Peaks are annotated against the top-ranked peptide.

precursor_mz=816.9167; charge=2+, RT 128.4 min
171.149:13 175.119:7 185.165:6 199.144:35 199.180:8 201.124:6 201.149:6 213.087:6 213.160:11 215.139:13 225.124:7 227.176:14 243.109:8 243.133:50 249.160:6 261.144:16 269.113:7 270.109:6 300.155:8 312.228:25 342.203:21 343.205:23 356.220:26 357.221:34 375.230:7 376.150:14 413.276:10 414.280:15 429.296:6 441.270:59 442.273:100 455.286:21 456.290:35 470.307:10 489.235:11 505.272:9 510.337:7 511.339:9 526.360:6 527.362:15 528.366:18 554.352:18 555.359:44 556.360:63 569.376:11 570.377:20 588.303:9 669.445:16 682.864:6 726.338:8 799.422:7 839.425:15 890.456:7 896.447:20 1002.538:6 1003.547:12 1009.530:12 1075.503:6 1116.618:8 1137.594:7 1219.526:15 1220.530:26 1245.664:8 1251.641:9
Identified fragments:
269.113	y2
726.338	b7
839.425	b8
896.447	b9
1009.530	b10
505.272	b10++
1137.594	b11
1251.641	b12
682.864	b13++
890.456	y8-NH3
Proposed peptide: HTDSLTALGIQNISY
Confidence: 80%
Measured neutral mass: 1631.819 Da

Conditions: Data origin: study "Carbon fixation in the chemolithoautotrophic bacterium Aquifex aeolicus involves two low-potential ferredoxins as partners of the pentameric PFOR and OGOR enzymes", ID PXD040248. Source organism: Aquifex aeolicus. Cells lysed, total soluble and membrane proteins solubilised in 5% SDS, trypsin digested on S-Trap micro columns; nano-LC C18 (EASY-spray) on Q Exactive Plus, top-10 data-dependent acquisition, Proteome Discoverer/Sequest search. The proteins underwent trypsin digestion. Precursors were fragmented using HCD.